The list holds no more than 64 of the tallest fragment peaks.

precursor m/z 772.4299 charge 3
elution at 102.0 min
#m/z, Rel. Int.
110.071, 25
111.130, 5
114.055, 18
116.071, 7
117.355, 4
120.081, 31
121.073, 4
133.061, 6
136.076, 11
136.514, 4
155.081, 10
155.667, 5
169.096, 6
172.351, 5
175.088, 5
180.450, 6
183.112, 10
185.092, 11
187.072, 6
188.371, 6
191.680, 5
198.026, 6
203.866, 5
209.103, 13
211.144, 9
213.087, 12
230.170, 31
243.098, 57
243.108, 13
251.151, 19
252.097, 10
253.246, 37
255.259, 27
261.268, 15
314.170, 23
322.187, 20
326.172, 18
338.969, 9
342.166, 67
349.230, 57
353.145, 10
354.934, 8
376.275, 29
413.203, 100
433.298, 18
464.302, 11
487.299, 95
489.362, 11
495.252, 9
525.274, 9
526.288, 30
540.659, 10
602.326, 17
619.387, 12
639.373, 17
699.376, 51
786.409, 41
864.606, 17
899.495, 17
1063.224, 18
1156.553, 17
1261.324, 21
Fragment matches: {"110.071": "imm H", "114.055": "b(1)+", "185.092": "internal-SP", "187.072": "internal-DA", "209.103": "internal-AH", "213.087": "internal-PD", "243.098": "b(2)+", "243.108": "internal-NQ", "251.151": "internal-HL", "314.170": "a(3)+", "322.187": "internal-IAH", "342.166": "b(3)+", "413.203": "b(4)+", "487.299": "y(5)+", "526.288": "b(5)+", "602.326": "y(6)+", "639.373": "b(6)+", "699.376": "y(7)+", "786.409": "y(8)+", "899.495": "y(9)+"}
Likeliest peptide: (+42.01)-AEVALIAHLLNQTLSPDAAAVR 99%
Molecular formula: C102H171N29O32
Error: +1.5 ppm
Protein's organism: Pisum sativum
Order not shown by the fragments: A7-T13, A18-R22

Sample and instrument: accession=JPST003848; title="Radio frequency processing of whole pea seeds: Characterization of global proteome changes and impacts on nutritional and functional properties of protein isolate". organism=Lathyrus oleraceus subsp. oleraceus. Sample details: material: seed protein isolate. Protease: trypsin. Spectrometer: Q Exactive.